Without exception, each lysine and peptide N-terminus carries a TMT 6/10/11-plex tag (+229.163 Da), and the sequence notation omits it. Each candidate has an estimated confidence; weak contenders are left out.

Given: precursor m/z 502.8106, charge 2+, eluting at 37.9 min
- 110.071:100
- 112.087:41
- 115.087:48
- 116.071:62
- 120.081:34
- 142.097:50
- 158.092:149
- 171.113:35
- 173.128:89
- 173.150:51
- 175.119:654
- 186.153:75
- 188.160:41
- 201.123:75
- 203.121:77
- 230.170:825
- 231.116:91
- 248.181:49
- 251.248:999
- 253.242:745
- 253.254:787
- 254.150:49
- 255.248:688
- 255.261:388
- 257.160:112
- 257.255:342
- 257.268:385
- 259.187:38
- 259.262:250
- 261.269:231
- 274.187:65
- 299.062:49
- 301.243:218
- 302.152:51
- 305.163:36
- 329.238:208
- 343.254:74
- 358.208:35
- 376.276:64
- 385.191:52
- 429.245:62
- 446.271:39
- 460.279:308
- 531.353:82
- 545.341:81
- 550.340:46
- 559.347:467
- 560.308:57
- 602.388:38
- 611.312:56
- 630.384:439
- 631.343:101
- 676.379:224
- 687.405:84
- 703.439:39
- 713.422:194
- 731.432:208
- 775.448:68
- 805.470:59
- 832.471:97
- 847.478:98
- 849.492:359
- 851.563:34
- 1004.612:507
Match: VMVATVR - high
Monoisotopic mass: 1003.6051 Da; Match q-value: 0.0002; Residues whose order the peaks leave open: none
What each peak is:
imm R-NH3	112.087
y(1)-NH3+	158.092
y(1)+	175.119
intact tag	230.170
y(2)-NH3+	257.160
y(2)+	274.187
a(1)+	301.243
int. MVA	302.152
b(1)+	329.238
y(3)-NH3+	358.208
y(4)-NH3+	429.245
y(4)+	446.271
b(2)+	460.279
a(3)+	531.353
y(5)+	545.341
b(3)+	559.347
a(4)+	602.388
b(4)+	630.384
y(6)+	676.379
a(5)+	703.439
b(5)-H2O+	713.422
b(5)+	731.432
p+	1004.612

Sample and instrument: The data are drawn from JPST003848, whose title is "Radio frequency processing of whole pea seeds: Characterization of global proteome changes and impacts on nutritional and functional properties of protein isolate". Biological source: Lathyrus oleraceus subsp. oleraceus. Recorded for this sample: material: seed protein isolate. Protease used: trypsin. Acquired on Q Exactive.